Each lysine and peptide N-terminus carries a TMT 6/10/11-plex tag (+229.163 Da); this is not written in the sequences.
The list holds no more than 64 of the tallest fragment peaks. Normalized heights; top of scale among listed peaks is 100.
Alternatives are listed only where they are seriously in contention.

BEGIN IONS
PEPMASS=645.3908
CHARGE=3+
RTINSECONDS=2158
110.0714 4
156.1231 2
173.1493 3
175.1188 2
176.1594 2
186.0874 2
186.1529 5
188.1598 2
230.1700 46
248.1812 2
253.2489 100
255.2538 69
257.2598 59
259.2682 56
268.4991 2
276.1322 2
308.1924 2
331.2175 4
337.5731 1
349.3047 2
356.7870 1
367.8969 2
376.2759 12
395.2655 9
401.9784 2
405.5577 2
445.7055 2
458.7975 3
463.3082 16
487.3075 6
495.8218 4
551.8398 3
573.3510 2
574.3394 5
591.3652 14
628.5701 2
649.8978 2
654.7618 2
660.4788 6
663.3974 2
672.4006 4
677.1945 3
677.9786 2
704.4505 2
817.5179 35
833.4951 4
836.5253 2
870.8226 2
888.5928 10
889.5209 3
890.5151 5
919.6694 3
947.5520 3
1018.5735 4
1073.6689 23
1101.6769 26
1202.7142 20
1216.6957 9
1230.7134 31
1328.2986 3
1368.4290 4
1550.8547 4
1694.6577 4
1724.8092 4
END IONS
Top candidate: TKEVGQEIQSK
Conf.: 99%
Modified residues: only the fixed ones | Formula: C76[13C]12H151N18[15N]3O26 | Calculated monoisotopic mass: 1933.1453 Da | Precursor mass error: +2.7 ppm | Explained intensity: 39% | Cleavages seen: 9 of 10 | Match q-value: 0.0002 | Species: Pisum sativum | Precursor neutral mass: 1933.151 Da | Order not shown by the fragments: K2-E3
Marked peaks: 230.1700 is intact tag; 331.2175 is b1; 376.2759 is y1; 458.7975 is b4^2+; 463.3082 is y2; 487.3075 is b5^2+; 573.3510 is y3-18; 574.3394 is y3-17; 591.3652 is y3; 660.4788 is a2; 663.3974 is b8-18^2+; 672.4006 is b8^2+; 704.4505 is y4; 817.5179 is b3; 833.4951 is y5; 1018.5735 is y7; 1073.6689 is a6; 1101.6769 is b6; 1202.7142 is a7; 1230.7134 is b7

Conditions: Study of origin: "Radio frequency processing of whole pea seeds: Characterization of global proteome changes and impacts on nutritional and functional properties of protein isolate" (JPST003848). Source organism: Lathyrus oleraceus subsp. oleraceus. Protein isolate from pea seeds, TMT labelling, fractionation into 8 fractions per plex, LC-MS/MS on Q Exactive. Recorded for this sample: material: seed protein isolate. The sample was digested using trypsin. Data acquired on Q Exactive.